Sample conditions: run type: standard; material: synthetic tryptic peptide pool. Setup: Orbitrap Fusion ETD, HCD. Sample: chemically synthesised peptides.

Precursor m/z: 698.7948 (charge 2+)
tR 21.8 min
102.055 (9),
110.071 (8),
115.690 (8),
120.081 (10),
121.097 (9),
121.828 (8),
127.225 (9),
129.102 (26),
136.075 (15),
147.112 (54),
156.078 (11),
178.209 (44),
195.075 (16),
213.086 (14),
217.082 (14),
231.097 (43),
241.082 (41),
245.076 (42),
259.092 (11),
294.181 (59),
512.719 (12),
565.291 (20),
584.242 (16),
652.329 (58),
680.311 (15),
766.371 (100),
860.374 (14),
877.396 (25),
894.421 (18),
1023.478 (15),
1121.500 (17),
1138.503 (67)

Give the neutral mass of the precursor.
The neutral mass is 1395.575 Da, from (m/z − 1.00728) × 2.

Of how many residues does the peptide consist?
12 residues in total.

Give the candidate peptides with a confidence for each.
EEDEQNSGDVFK
Posterior probability: 0.99
Not ruled out: n/a

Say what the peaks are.
a(1)+ (102.055) | F immonium (120.081) | y(1)-H2O+ (129.102) | y(1)+ (147.112) | int ED-CO (217.082) | a(2)+ (231.097) | b(2)-H2O+ (241.082) | int ED (245.076) | b(2)+ (259.092) | y(2)+ (294.181) | y(5)+ (565.291) | y(6)+ (652.329) | y(7)+ (766.371) | y(8)-NH3+ (877.396) | y(8)+ (894.421) | y(9)+ (1023.478) | y(10)+ (1138.503)

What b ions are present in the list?
b2.

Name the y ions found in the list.
y1, y2, y5, y6, y7, y8, y9 and y10.

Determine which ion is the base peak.
The ion y(7)+ accounts for m/z 766.371: the last 7 residues (NSGDVFK), charge 1+.

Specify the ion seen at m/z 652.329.
The signal at m/z 652.329 corresponds to y(6)+, namely the last 6 residues (SGDVFK), charge 1+.